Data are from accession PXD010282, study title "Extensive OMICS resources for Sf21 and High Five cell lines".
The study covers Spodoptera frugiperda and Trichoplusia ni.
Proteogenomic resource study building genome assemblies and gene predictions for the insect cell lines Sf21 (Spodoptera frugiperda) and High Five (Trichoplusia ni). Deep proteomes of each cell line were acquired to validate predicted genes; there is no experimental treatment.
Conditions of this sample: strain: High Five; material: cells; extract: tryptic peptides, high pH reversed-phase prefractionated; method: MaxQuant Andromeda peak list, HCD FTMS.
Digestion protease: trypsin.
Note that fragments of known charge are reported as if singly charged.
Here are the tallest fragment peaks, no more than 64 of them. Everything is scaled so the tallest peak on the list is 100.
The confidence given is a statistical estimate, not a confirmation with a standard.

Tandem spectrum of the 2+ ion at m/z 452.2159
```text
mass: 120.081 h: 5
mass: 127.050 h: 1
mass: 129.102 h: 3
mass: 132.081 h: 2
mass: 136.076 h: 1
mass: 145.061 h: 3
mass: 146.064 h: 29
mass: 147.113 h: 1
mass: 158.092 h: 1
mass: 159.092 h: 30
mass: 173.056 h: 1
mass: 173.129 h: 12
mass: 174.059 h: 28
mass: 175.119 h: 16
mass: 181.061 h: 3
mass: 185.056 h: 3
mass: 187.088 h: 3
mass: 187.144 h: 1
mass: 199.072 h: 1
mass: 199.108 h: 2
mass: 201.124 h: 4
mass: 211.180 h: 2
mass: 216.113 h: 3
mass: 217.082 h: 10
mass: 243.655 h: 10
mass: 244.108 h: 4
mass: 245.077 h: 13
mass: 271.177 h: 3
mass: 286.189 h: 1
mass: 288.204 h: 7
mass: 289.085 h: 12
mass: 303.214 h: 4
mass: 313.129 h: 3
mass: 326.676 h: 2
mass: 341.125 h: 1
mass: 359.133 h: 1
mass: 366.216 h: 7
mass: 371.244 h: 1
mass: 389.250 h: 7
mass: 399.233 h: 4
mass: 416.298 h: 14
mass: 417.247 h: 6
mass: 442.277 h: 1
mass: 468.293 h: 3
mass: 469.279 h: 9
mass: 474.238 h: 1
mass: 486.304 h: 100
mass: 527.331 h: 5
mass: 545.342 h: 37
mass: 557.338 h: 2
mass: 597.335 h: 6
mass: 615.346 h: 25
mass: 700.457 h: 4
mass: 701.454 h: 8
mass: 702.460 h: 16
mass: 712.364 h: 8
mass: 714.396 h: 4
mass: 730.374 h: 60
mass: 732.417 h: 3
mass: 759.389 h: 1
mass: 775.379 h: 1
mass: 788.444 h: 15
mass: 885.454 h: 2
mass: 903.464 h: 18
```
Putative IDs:
1. (+42.01)-MDEPTLR, almost certain
Chemical formula: C37H62N10O14S
Calculated mass: 902.4168 Da
Bonds covered: 6 of 6
Measured neutral mass: 902.417 Da
Peak labels:
```text
mass: 120.081 h: 5 label: ?
mass: 127.050 h: 1 label: ?
mass: 129.102 h: 3 label: ?
mass: 132.081 h: 2 label: ?
mass: 136.076 h: 1 label: ?
mass: 145.061 h: 3 label: ?
mass: 146.064 h: 29 label: a1
mass: 147.113 h: 1 label: ?
mass: 158.092 h: 1 label: y1-NH3
mass: 159.092 h: 30 label: ?
mass: 173.056 h: 1 label: ?
mass: 173.129 h: 12 label: ?
mass: 174.059 h: 28 label: b1
mass: 175.119 h: 16 label: y1
mass: 181.061 h: 3 label: ?
mass: 185.056 h: 3 label: ?
mass: 187.088 h: 3 label: ?
mass: 187.144 h: 1 label: ?
mass: 199.072 h: 1 label: ?
mass: 199.108 h: 2 label: internal-PT
mass: 201.124 h: 4 label: ?
mass: 211.180 h: 2 label: ?
mass: 216.113 h: 3 label: ?
mass: 217.082 h: 10 label: internal-DE-CO
mass: 243.655 h: 10 label: y4++
mass: 244.108 h: 4 label: ?
mass: 245.077 h: 13 label: internal-DE
mass: 271.177 h: 3 label: y2-NH3
mass: 286.189 h: 1 label: ?
mass: 288.204 h: 7 label: y2
mass: 289.085 h: 12 label: b2
mass: 303.214 h: 4 label: ?
mass: 313.129 h: 3 label: ?
mass: 326.676 h: 2 label: ?
mass: 341.125 h: 1 label: ?
mass: 359.133 h: 1 label: ?
mass: 366.216 h: 7 label: ?
mass: 371.244 h: 1 label: y3-H2O
mass: 389.250 h: 7 label: y3
mass: 399.233 h: 4 label: ?
mass: 416.298 h: 14 label: ?
mass: 417.247 h: 6 label: ?
mass: 442.277 h: 1 label: ?
mass: 468.293 h: 3 label: y4-H2O
mass: 469.279 h: 9 label: y4-NH3
mass: 474.238 h: 1 label: ?
mass: 486.304 h: 100 label: y4
mass: 527.331 h: 5 label: ?
mass: 545.342 h: 37 label: ?
mass: 557.338 h: 2 label: ?
mass: 597.335 h: 6 label: y5-H2O
mass: 615.346 h: 25 label: y5
mass: 700.457 h: 4 label: ?
mass: 701.454 h: 8 label: ?
mass: 702.460 h: 16 label: ?
mass: 712.364 h: 8 label: y6-H2O
mass: 714.396 h: 4 label: ?
mass: 730.374 h: 60 label: y6
mass: 732.417 h: 3 label: ?
mass: 759.389 h: 1 label: ?
mass: 775.379 h: 1 label: ?
mass: 788.444 h: 15 label: ?
mass: 885.454 h: 2 label: ?
mass: 903.464 h: 18 label: ?
```